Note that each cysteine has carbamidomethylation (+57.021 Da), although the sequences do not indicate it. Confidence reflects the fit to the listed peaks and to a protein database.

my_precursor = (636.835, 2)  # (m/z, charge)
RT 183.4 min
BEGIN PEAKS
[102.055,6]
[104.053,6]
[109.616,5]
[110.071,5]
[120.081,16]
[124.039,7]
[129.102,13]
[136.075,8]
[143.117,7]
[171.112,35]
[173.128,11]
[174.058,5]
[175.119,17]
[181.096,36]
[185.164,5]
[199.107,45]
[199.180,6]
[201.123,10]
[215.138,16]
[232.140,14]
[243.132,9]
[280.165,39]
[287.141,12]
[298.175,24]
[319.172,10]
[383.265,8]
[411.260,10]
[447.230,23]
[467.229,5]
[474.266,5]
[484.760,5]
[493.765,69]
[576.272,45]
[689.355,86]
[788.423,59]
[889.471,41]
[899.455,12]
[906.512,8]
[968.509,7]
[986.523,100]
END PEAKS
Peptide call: (+42.01)-MIPTVIEQSGR
Probability: 0.99
Chemical formula: C54H93N15O18S | Intensity explained: 88% | Bonds covered: 10 of 10
Fragment assignments: [(102.055, "E immonium"), (104.053, "M immonium"), (171.112, "int PT-28"), (173.128, "int TV-28"), (174.058, "b1"), (175.119, "y1"), (181.096, "int PT-18"), (199.107, "int PT"), (201.123, "int TV"), (215.138, "int IE-28"), (232.140, "y2"), (243.132, "int IE"), (280.165, "int PTV-18"), (287.141, "b2"), (298.175, "int PTV"), (319.172, "y3"), (411.260, "int IPTV"), (447.230, "y4"), (467.229, "b4-18"), (484.760, "y9-18^2+"), (493.765, "y9^2+"), (576.272, "y5"), (689.355, "y6"), (788.423, "y7"), (889.471, "y8"), (968.509, "y9-18"), (986.523, "y9")]

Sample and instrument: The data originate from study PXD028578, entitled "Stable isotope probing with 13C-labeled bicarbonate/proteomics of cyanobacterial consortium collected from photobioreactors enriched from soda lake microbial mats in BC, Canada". Sample details: organism: cyanobacterial consortium (Candidatus Phormidium alkaliphilum with heterotrophic bacteria); material: cell pellet; treatment: 13C-bicarbonate (2% 13C); setting: stirred photobioreactor, 16:8 h light:dark. Digestion of the proteins employed trypsin. Instrument: Q Exactive, HCD.